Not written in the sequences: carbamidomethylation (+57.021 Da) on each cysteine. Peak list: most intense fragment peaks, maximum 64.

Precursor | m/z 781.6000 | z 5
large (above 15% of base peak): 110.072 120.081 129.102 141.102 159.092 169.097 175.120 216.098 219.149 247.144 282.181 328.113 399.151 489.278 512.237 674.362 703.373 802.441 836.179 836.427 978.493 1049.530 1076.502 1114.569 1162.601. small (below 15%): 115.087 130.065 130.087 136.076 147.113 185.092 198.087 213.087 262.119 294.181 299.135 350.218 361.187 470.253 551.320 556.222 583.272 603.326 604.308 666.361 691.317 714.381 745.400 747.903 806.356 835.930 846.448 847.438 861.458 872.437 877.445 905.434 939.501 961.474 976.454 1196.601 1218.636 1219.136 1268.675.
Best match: VFNTTPDDLDLHVIYDVSHNIAKVEQHVVDGKER at M+1
ID confidence: 0.85
Other candidates: n/a
Molecular formula: C172H268N48O56
Share of listed intensity explained: 49%
From protein: RNA-splicing ligase RtcB homolog (RTCB, Q9Y3I0)
Protein positions: 335-368
Species: Homo sapiens
Observed mass: 3902.964 Da (M+1 peak)
Order not fixed by the main ion series: V1-F2, T4-V13, I14-Y15, D16-I21, A22-V24, E25-Q26, G31-E33
Interpreted peaks: 110.072: immonium H, 120.081: immonium F, 136.076: immonium Y, 175.120: y1, 185.092: int(PD-28), 198.087: int(NT-18), 213.087: int(PD), 216.098: int(NT), 219.149: a2, 247.144: b2, 262.119: int(FN), 328.113: int(PDD), 350.218: int(LHV), 361.187: b3, 470.253: y8^2+, 489.278: y4, 556.222: int(PDDLD), 604.308: y5, 703.373: y6, 747.903: y13^2+, 802.441: y7, 872.437: b15^2+, 939.501: y8, 1196.601: y10, 1218.636: y21^2+, 1219.136: y21^2+ isotope

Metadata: The sample was taken from Homo sapiens. Experimental condition: material: peripheral blood mononuclear cells; treatment: inflammatory stimulation plus dexamethasone; extract: nuclear proteins; method: Q Exactive LC-MS/MS. Cleaved with trypsin. Fragmentation = HCD.